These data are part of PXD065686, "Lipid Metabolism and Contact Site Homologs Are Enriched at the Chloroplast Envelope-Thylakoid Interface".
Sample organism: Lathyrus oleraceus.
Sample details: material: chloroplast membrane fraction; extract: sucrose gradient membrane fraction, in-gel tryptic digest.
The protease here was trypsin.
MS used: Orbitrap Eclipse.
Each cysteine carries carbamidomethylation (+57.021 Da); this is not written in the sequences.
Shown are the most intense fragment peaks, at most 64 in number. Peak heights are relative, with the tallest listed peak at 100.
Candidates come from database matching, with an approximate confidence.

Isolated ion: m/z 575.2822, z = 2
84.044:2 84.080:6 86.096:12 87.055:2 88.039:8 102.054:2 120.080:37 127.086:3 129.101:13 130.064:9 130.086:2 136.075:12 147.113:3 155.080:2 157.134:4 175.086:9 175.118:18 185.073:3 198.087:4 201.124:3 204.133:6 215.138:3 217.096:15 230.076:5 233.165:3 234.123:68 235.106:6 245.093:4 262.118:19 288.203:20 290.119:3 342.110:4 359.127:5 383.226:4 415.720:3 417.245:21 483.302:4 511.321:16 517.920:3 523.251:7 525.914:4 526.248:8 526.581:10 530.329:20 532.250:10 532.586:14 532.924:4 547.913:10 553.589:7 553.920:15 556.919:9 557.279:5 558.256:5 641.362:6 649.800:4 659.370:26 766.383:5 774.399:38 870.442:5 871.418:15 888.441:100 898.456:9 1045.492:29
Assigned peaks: {"84.044": "imm. E-H2O", "86.096": "imm. L/I", "87.055": "a1", "88.039": "imm. D", "102.054": "imm. E", "120.080": "imm. F", "175.118": "y1", "230.076": "internal-ND", "234.123": "a2", "245.093": "b2-NH3", "262.118": "b2", "288.203": "y2", "417.245": "y3", "530.329": "y4", "641.362": "y5-H2O", "659.370": "y5", "774.399": "y6", "871.418": "y7-NH3", "888.441": "y7"}
Top candidate: NFNDEIELR
How sure: 99%
Could also be: none
Formula: C49H76N14O18 | Share of listed intensity explained: 58% | From protein: Altered inheritance of mitochondria protein 32 (KIW84_035263, A0A9D4Y389) | Residues: 158-166 | Protein's organism: Pisum sativum | Measured neutral mass: 1148.550 Da